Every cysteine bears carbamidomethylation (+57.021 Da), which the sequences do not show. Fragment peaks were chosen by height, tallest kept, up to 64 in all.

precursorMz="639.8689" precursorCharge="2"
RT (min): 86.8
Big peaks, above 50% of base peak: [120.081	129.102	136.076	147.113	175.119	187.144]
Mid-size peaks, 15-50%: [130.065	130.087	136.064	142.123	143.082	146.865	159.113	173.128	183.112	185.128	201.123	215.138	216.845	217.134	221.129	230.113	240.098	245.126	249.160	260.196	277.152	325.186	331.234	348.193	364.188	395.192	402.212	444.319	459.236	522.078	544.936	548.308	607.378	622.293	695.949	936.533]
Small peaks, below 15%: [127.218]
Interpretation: ITQESLYLAIK
Certainty: very high
Modified residues: none | Formula: C59H99N13O18 | Calculated monoisotopic mass: 1277.7231 Da | Precursor mass error: +0.1 ppm | Intensity explained: 46% | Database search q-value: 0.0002 | Protein: Methionine aminopeptidase (map2, B4F2D4) | Observed mass: 1277.723 Da | Residues the ladder does not order: I1-T2, E4-L6
Peak assignments:
  136.076 Imm-Y
  147.113 y1
  129.102 y1-H2O
  187.144 a2
  331.234 y3
  130.087 y1-NH3
  260.196 y2
  348.193 YLA internal
  444.319 y4
  936.533 y8
  325.186 b3-H2O
  607.378 y5
  215.138 b2
  364.188 SLY internal

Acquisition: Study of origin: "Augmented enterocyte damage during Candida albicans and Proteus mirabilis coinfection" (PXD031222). Species listed for the study: Candida albicans and Proteus mirabilis HI4320. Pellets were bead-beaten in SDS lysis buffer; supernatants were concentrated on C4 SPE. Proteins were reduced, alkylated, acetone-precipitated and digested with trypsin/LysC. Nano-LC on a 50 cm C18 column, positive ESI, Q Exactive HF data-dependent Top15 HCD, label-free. The sample: strain: HI4320; medium: KBM cell culture medium; treatment: none (unconditioned medium); time: 5 h. Proteolytic enzyme: trypsin. Recorded on Q Exactive HF.